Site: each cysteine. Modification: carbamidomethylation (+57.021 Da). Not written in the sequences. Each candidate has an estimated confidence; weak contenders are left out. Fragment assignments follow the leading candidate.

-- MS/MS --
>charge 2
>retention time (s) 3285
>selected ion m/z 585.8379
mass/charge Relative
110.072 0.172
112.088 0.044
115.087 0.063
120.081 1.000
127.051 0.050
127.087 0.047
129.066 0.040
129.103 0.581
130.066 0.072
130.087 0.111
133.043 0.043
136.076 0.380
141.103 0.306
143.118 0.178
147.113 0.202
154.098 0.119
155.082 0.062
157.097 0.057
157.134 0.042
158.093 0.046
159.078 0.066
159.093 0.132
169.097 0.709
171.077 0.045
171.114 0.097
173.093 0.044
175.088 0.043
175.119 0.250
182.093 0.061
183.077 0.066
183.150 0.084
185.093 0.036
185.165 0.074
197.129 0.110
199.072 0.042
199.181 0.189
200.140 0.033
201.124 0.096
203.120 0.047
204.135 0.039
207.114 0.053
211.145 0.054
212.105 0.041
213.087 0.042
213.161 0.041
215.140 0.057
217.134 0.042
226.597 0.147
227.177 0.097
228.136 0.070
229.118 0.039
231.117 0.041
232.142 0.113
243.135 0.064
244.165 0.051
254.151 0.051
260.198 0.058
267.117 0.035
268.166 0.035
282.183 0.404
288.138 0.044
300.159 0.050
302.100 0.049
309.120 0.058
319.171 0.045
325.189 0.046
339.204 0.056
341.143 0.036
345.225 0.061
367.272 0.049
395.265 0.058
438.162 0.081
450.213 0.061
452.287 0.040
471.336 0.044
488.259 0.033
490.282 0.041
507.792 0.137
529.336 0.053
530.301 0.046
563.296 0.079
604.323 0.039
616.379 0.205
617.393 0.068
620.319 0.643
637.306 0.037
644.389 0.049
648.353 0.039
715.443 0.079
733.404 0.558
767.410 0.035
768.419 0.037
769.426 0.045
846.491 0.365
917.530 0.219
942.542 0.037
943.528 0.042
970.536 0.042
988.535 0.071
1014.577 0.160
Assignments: 175.12 [y1] | 319.17 [y3] | 450.21 [y4] | 563.30 [y5] | 620.32 [y6] | 733.40 [y7] | 846.49 [y8] | 917.53 [y9] | 1014.58 [y10] | 507.79 [y10++] | 157.10 [b2] | 254.15 [b3] | 325.19 [b4] | 158.09 [y1-NH3] | 129.10 [a2] | 268.17 [internal VPA] | 282.18 [internal PAI] | 395.27 [internal PAII] | 452.29 [internal PAIIG] | 112.09 [immonium R-NH3]
First choice: GVPAIIGIMGSR
Confidence: 99%
Alternatives: none close
PTMs: none | Error: +1.9 ppm | Bond coverage: 9 of 11 | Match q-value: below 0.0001

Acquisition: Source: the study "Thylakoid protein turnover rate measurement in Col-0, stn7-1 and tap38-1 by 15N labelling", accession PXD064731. Organism: Arabidopsis thaliana. Sample details: strain: Col-0; genotype: wild type; treatment: 15N metabolic labelling. The digest was prepared with trypsin. Setup: Orbitrap Exploris 240, HCD.